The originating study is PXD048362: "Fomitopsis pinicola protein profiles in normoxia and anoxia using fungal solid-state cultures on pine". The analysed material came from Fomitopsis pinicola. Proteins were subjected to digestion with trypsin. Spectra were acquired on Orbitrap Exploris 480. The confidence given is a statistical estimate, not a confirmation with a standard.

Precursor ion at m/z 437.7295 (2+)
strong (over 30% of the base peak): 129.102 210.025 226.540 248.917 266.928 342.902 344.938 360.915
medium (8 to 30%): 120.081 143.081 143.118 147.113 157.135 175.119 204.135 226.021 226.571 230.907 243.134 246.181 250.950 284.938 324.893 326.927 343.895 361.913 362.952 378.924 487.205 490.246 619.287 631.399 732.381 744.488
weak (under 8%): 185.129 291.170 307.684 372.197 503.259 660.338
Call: AALEEDVK
Confidence: 99%
Other contenders: none close
PTMs: none
Formula: C37H63N9O15
Precursor mass error: +0.1 ppm
Backbone bonds with an ion: 5 of 7
Measured neutral mass: 873.444 Da
Order taken from the database: E5-D6
What each peak is:
  129.102 y1-18
  143.081 b2
  147.113 y1
  246.181 y2
  490.246 y4
  619.287 y5
  732.381 y6